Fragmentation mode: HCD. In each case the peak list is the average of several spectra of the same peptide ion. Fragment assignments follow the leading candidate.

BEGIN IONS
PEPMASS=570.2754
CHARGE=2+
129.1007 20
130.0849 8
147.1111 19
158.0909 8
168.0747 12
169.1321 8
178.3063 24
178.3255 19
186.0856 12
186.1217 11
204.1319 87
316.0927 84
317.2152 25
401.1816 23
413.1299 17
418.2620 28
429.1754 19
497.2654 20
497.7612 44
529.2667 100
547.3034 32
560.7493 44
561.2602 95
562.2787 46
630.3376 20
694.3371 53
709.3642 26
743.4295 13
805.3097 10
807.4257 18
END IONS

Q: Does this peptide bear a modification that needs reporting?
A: Yes, the peptide carries oxidation on M3 and oxidation on M5.

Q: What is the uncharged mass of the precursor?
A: 1138.536 Da, calculated as (m/z − 1.00728) × 2.

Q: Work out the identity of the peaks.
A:
147.11	y1
204.13	y2
317.22	y3
418.26	y4
547.30	y5
694.34	y6
807.43	y7
186.09	b2
129.10	y1-H2O
130.08	y1-NH3
186.12	y2-H2O
630.34	y6-CH4SO
743.43	y7-CH4SO
168.07	b2-H2O
316.09	b3-NH3
429.18	b4-NH3
805.31	b7-H2O
158.09	a2
561.26	precursor-H2O^2

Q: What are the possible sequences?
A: QGM[Oxidation]IM[Oxidation]ETIGK, probability 99%

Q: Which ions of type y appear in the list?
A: y1, y2, y3, y4, y5, y6 and y7.

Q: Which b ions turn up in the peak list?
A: b2.

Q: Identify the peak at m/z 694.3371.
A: The signal at m/z 694.3371 is annotated y6: the last 6 residues (METIGK), charge 1+.